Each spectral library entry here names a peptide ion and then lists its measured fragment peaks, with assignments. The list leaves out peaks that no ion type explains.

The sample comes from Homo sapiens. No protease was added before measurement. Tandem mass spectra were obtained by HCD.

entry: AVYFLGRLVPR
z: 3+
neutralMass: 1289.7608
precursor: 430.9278
mzs: [120.081, 136.076, 143.118, 171.113, 175.119, 255.146, 272.173, 405.771, 479.306, 560.834, 610.370, 610.870, 680.423, 793.506, 940.566]
intensities: [14, 35, 55, 13, 7, 5, 8, 10, 30, 100, 8, 9, 15, 14, 4]
ion: ["Imm-F", "Imm-Y", "a2", "b2", "y1", "y2-NH3", "y2", "y7++", "y8++", "y9++", "y10++", "y10++ iso1", "y6-NH3", "y7-NH3", "y8-NH3"]
Chance of being right: 0.99